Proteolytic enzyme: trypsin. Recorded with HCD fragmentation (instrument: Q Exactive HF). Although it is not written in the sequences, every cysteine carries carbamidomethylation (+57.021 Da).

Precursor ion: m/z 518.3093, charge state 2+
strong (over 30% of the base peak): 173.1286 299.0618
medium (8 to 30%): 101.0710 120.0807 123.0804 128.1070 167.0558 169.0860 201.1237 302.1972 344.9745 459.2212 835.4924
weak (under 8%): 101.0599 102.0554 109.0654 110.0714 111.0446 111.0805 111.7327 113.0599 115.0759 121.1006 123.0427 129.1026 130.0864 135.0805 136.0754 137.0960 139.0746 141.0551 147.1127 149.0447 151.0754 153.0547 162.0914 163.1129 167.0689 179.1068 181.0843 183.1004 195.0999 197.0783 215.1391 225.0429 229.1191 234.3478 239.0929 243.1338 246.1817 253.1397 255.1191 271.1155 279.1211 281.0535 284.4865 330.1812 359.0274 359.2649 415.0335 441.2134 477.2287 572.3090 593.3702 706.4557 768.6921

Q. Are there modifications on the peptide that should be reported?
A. None.

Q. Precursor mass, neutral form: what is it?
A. Result 1034.604 Da; calc: (m/z − 1.00728) × 2.

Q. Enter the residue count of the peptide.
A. A total of 9 residues.

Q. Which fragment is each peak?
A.
102.0554	Imm-E
120.0807	Imm-F
129.1026	y1-H2O
130.0864	y1-NH3
147.1127	y1
173.1286	a2
201.1237	b2
215.1391	y4-NH3²⁺
246.1817	y2
359.2649	y3
572.3090	b5-H2O
593.3702	y5
706.4557	y6
835.4924	y7

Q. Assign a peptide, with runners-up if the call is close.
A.
1. TVEIFSLVK (prob. 99%)